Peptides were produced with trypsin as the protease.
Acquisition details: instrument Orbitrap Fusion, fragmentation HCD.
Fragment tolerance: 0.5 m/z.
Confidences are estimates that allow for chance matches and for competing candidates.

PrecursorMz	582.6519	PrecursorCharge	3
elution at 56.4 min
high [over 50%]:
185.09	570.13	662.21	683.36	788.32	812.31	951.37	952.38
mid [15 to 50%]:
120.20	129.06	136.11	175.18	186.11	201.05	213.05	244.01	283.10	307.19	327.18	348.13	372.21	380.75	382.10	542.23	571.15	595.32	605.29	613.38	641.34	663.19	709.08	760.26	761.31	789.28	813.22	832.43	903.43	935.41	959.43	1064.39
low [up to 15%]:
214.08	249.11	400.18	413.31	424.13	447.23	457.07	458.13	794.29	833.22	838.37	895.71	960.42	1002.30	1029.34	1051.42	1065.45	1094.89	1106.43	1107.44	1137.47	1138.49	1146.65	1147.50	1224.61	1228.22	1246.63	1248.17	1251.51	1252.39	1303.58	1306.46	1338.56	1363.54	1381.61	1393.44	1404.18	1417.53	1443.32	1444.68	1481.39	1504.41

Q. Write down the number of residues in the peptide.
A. Number of residues: 20.

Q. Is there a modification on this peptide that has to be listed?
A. No, there is none to report.

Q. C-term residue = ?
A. Lysine (K).

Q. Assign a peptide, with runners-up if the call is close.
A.
- GGVSVVTGSVAAVGSAVSNK, probability 99%

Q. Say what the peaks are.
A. 129.06 -> y1-H2O | 283.10 -> b4-H2O | 348.13 -> y3 | 372.21 -> a5 or y8-H2O 2+ | 382.10 -> b5-H2O | 400.18 -> b5 | 413.31 -> b10-H2O 2+ | 447.23 -> y4 | 458.13 -> b11 2+ | 605.29 -> y6 | 641.34 -> b16-H2O 2+ | 662.21 -> y7 | 663.19 -> y7 isotope | 832.43 -> y9 | 903.43 -> y10 | 1002.30 -> y11 | 1146.65 -> y13 | 1147.50 -> y13 isotope

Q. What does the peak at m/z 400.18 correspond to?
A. m/z: 400.18 | Ion: b5 | Description: the first 5 residues (GGVSV), charge 1+

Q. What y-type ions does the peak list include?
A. y3, y4, y6, y7, y9, y10, y11 and y13.

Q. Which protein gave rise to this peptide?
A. Transmembrane protein 263-B (tmem263-b, Q5U4X2), residues 85 to 104; number of other genes with the same peptide: 1.